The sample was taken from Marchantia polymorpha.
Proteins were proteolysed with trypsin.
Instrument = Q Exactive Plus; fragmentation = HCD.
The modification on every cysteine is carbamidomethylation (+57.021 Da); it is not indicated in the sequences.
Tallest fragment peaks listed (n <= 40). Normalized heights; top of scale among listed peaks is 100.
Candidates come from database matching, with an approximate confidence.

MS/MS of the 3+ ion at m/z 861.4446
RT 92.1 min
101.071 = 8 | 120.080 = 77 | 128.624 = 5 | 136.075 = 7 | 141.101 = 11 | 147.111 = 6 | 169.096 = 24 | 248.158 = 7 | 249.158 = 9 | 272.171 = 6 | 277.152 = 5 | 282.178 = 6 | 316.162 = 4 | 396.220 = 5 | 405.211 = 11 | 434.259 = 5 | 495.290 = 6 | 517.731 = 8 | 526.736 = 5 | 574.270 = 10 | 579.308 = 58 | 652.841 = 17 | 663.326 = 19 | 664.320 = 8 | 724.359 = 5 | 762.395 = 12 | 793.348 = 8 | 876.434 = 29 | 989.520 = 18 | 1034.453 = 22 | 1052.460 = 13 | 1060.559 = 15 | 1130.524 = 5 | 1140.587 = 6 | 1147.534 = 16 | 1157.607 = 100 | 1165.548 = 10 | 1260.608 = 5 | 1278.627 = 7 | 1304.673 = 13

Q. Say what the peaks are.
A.
147.11  y1
248.16  y2
434.26  y4
663.33  y6
762.40  y7
876.43  y8
989.52  y9
1060.56  y10
1157.61  y11
579.31  y11^2
1304.67  y12
652.84  y12^2
277.15  b2
405.21  b3
793.35  b6
1052.46  b9
1165.55  b10
1278.63  b11
1140.59  y11-17
1034.45  b9-18
1147.53  b10-18
1260.61  b11-18
249.16  a2
141.10  internal-PA-28
169.10  internal-PA
282.18  internal-PAI
316.16  internal-FPA
396.22  internal-PAIN
495.29  internal-PAINV
101.07  imm Q
120.08  imm F
136.08  imm Y

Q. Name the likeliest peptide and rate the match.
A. LYQMQETGTLLFPAINVNDSVTK, 99%